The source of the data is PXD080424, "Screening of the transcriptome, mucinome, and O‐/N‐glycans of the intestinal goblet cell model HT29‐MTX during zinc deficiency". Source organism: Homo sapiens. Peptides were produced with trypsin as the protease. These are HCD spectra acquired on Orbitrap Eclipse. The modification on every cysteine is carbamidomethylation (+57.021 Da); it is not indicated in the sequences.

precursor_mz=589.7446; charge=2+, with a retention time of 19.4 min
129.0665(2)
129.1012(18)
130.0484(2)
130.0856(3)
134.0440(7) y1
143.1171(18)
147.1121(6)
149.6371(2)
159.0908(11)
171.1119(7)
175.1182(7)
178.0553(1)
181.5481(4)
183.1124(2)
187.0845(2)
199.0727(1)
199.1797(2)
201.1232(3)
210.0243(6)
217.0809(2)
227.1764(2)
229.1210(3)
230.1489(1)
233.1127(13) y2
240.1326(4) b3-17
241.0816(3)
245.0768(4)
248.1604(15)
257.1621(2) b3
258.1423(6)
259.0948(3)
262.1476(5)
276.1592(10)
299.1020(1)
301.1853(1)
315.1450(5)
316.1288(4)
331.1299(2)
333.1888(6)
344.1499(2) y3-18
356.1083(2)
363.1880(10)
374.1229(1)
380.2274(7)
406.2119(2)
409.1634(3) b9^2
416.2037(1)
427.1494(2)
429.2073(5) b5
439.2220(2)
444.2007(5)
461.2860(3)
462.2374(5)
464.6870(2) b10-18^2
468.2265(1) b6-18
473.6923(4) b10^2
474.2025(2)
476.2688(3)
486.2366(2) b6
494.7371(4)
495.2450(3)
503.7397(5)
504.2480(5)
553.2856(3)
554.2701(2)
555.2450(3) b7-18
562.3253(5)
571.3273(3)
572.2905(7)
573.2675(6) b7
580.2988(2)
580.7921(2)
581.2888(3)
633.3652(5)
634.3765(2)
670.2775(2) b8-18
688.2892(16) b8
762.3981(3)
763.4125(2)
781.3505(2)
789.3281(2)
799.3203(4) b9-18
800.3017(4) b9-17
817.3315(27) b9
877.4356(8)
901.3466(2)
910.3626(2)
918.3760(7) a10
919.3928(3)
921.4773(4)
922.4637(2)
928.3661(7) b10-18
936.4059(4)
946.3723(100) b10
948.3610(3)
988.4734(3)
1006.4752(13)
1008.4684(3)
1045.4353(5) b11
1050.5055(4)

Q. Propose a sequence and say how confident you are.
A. KGAGDGSDEEVD
ID confidence: very high

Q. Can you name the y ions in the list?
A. y1 and y2.

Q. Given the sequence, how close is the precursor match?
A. Error +1.0 ppm vs. calculated m/z 589.7440.

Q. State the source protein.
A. Myosin-9 (MYH9, P35579), residues 1937 to 1948.